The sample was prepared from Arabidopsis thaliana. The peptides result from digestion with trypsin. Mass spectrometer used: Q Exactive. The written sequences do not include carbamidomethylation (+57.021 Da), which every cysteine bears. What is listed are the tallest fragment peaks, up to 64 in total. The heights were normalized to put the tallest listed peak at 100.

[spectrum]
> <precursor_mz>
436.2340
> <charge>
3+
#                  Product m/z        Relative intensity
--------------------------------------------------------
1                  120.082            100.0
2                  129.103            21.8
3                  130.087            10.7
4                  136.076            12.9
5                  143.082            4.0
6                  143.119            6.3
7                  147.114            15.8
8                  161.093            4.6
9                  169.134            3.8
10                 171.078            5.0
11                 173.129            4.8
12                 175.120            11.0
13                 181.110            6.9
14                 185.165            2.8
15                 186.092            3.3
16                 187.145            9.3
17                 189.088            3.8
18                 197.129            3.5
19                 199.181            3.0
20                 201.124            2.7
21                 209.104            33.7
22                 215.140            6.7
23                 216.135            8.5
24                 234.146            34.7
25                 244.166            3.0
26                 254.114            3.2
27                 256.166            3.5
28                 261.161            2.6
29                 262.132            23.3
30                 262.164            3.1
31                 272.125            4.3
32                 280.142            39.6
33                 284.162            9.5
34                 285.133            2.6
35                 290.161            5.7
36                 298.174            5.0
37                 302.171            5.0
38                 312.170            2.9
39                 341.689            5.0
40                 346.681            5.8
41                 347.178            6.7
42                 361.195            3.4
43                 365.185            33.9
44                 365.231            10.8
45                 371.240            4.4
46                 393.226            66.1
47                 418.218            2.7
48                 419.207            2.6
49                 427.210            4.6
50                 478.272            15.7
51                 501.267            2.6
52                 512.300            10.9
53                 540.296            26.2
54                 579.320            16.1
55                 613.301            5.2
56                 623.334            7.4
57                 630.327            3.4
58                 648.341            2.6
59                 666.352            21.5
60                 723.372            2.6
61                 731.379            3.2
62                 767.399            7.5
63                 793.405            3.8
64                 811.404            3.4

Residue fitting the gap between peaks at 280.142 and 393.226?
Gap: 113.084 | Match: leucine or isoleucine (L/I) | Residue mass: 113.084

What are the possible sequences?
HAALFTSTIMSK
Estimated confidence: firm

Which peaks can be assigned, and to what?
| m/z | ion |
|---|---|
| 120.082 | Imm-F |
| 393.226 | b4 |
| 280.142 | b3 |
| 234.146 | y2 |
| 365.185 | y3 |
| 209.104 | b2 |
| 540.296 | b5 |
| 262.132 | b3-18 |
| 129.103 | y1-18 |
| 666.352 | y6 |
| 579.320 | y5 |
| 147.114 | y1 |
| 478.272 | y4 |
| 512.300 | a5 |
| 365.231 | a4 |
| 130.087 | y1-17 |
| 284.162 | int(STI-18) |
| 187.145 | int(TI-28) |
| 216.135 | y2-18 |
| 767.399 | y7 |
| 623.334 | b6-18 |
| 181.110 | a2 |
| 215.140 | int(TI) |
| 347.178 | y3-18 |
| 290.161 | y5^2 |
| 171.078 | int(TS-18) |
| 302.171 | int(STI) |
| 161.093 | int(TS-28) |
| 143.082 | int(AA) |
| 189.088 | int(TS) |
| 197.129 | int(TI-18) |
| 256.166 | int(AAL) |
| 312.170 | b6-18^2 |
| 261.161 | int(LF) |
| 648.341 | y6-18 |